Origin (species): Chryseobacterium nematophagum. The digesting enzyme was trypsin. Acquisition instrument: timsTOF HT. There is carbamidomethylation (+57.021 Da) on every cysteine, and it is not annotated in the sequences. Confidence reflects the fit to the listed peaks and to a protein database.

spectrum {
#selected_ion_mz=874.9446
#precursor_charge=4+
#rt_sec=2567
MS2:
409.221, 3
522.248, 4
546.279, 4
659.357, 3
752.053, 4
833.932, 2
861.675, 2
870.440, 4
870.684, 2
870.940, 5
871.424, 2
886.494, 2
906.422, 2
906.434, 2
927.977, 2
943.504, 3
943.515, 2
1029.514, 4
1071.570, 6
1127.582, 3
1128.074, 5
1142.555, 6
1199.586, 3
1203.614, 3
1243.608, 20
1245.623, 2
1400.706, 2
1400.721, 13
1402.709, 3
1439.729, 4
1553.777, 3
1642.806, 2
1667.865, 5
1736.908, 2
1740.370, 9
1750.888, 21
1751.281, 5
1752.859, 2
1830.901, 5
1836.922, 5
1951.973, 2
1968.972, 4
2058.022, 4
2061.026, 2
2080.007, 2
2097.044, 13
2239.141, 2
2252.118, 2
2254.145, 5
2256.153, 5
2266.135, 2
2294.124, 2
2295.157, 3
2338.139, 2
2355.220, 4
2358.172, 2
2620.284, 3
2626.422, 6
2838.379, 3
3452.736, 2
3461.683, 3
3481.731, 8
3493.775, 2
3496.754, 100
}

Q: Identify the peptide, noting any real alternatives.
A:
1) TGTN(+0.98)DRFIHVTPVNLSTNQPTMQGNIIHAYR [probable, 85%]

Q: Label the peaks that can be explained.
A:
409.221  y3
522.248  b9²⁺
546.279  y4
659.357  y5
752.053  y20³⁺
833.932  b15²⁺
870.440  precursor-H2O⁴⁺
870.684  precursor-NH3⁴⁺
870.940  precursor-NH3⁴⁺ M+1
886.494  y7
906.434  b8
927.977  b17²⁺
943.515  y8
1029.514  y18²⁺
1071.570  y9
1127.582  y20²⁺
1128.074  y20²⁺ M+1
1142.555  b10
1243.608  b11
1400.706  y12
1439.729  b13
1553.777  b14
1642.806  y14
1830.901  y16
1836.922  b17-H2O
1951.973  b18-NH3
1968.972  b18
2058.022  y18
2080.007  b19-NH3
2097.044  b19
2254.145  y20
2295.157  b21
2338.139  y21-NH3
2355.220  y21
2838.379  b26
3496.754  precursor

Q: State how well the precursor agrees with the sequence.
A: Theoretical m/z 874.9402; mass error +5.0 ppm.

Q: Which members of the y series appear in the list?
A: y3, y4, y5, y7, y8, y9, y12, y14, y16, y18, y20 and y21.